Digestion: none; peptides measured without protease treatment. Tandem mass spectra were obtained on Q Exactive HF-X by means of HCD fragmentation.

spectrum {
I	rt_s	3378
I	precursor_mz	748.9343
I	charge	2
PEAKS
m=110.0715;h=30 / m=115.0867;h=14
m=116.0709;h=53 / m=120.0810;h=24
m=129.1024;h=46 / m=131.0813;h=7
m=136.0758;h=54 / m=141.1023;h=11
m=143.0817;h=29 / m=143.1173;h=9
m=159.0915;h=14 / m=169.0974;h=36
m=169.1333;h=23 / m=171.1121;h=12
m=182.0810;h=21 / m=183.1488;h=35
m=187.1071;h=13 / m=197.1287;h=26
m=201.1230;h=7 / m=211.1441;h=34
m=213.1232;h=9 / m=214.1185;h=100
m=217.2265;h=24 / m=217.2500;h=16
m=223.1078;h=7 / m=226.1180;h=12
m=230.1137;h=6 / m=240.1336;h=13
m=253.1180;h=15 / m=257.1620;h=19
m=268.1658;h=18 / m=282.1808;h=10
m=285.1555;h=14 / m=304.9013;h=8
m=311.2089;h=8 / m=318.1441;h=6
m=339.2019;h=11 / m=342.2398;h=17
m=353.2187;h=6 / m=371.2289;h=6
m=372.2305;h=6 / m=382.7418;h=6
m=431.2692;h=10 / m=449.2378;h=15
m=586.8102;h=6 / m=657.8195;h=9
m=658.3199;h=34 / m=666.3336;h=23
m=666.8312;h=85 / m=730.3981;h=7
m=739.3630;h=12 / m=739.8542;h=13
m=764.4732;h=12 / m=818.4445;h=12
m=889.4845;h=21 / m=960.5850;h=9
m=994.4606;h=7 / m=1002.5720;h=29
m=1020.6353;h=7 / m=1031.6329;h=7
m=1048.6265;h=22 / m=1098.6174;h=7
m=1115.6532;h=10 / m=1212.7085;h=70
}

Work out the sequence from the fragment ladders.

Neutral precursor mass: 1495.854 Da, from m/z 748.9343 at charge 2+.

For the y series, read from the C-terminus and start from water plus a proton (19.018):
y1 182.0810: +163.0632 = Y
y2 253.1180: +71.0370 = A
y4 449.2378: +196.1198 = possibly P + V
y? 818.4445: +369.2067 = residues left unassigned
y? 889.4845: +71.0400 = A
y? 1002.5720: +113.0875 = L/I
y? 1115.6532: +113.0812 = L/I
y? 1212.7085: +97.0553 = P
What is left from the last y ion to MH+: 284.15 = possibly Q + R

Series: b; read from: N-terminus; start: a proton (1.007):
b2 143.0817: +142.0744 = tentatively A + A
b3 214.1185: +71.0368 = A
b4 285.1555: +71.0370 = A
b? 1048.6265: +763.4710 = residues left unassigned

Result: [142.0744 Da]AAPLLA[369.2067 Da][196.1198 Da]AY, incomplete where a mass is shown. Any L could be I.

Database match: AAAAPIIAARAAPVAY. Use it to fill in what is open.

142.0744 Da is AA, whose residues add up to 142.074.
369.2067 Da is ARAA, whose residues add up to 369.212.
196.1198 Da is PV, whose residues add up to 196.121.
Whole peptide: calculated 1495.851 Da, measured 1495.854.

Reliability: 99%
Marked peaks: {"115.0867": "a2", "136.0758": "immonium Y", "143.0817": "b2", "182.0810": "y1", "214.1185": "b3", "240.1336": "AAP internal", "253.1180": "y2", "257.1620": "a4", "268.1658": "APV internal", "282.1808": "API internal", "285.1555": "b4", "339.2019": "AAPV internal", "353.2187": "AAPI internal", "449.2378": "y4", "818.4445": "y8", "889.4845": "y9", "1002.5720": "y10", "1020.6353": "a12", "1048.6265": "b12", "1115.6532": "y11", "1212.7085": "y12"}